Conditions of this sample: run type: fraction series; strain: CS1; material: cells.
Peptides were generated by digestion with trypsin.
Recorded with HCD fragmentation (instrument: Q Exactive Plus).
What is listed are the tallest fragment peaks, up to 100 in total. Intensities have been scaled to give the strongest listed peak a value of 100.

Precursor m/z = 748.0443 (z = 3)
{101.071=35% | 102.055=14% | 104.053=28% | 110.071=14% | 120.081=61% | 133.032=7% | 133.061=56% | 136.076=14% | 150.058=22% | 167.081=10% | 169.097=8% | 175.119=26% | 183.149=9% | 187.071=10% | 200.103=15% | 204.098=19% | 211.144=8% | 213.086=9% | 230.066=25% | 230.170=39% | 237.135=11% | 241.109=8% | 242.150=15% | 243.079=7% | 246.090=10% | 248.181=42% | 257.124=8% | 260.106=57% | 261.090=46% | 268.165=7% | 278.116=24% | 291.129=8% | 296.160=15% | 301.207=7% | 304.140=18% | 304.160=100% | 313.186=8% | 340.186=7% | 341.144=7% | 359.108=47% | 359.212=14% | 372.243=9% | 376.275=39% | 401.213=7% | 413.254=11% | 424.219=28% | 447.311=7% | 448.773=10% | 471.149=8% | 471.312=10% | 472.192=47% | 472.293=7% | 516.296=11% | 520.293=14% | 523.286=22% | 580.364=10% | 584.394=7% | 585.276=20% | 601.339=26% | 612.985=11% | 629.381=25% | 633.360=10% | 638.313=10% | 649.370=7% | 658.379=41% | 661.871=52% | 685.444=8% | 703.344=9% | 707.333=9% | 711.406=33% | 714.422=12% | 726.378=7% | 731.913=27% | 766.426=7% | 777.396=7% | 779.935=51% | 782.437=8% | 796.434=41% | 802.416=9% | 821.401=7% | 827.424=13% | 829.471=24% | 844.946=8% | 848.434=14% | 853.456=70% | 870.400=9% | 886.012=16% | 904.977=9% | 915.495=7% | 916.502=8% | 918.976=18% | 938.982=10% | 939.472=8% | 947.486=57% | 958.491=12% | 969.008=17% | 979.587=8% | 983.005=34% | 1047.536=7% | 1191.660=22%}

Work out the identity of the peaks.
101.071 = immonium Q, 102.055 = immonium E, 104.053 = immonium M, 120.081 = immonium F, 150.058 = y1, 230.170 = intact tag, 257.124 = int. GAQ, 260.106 = y2-H2O, 261.090 = y2-NH3, 278.116 = y2, 359.212 = b1, 472.293 = b2, 601.339 = b3, 649.370 = b7-H2O 2+, 658.379 = b7 2+, 714.422 = b4, 731.913 = b8 2+, 796.434 = b9 2+, 821.401 = y12 2+, 844.946 = b10-NH3 2+, 853.456 = b10 2+, 918.976 = b11 2+, 938.982 = b12-NH3 2+, 947.486 = b12 2+, 958.491 = b6, 983.005 = b13 2+

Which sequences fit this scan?
1) [TMT6plex]-EIELEDK[TMT6plex]FENMGAQM [near certain, 99%]